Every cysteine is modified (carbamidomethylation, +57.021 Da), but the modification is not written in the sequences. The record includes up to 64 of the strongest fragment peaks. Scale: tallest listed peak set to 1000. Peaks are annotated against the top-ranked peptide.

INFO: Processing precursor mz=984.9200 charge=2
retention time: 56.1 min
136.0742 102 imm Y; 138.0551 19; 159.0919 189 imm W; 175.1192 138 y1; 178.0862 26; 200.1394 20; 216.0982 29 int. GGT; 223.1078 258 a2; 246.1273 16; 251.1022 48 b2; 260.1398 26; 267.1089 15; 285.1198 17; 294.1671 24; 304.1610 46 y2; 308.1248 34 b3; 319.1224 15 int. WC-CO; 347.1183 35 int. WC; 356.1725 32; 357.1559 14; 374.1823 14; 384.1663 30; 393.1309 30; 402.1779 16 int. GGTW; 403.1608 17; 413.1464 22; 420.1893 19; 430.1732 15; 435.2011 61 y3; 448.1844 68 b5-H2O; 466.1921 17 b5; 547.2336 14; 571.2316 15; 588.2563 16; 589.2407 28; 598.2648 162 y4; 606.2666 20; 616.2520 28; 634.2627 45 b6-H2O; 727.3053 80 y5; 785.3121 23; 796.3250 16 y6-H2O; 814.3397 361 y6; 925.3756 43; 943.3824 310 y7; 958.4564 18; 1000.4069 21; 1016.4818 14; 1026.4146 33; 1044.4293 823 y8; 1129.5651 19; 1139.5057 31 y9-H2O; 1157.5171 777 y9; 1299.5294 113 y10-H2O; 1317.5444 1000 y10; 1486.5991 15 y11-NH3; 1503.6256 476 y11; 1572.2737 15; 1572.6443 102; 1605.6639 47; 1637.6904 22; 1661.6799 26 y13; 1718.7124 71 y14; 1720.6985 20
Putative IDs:
- SYGGTWCLTESEYMER, high, 90%
PTMs: only the fixed ones | Elemental formula: C84H121N21O30S2 | Calculated monoisotopic mass: 1967.8030 Da | Error: +11.4 ppm | Precursor neutral mass: 1967.825 Da | Residues whose order the peaks leave open: S1-Y2, G4-T5

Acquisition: Organism of origin: Schistosoma mansoni. Experimental condition: material: esophageal fragment; time: adult, 45 days after mouse infection. Peptides were generated by digestion with trypsin.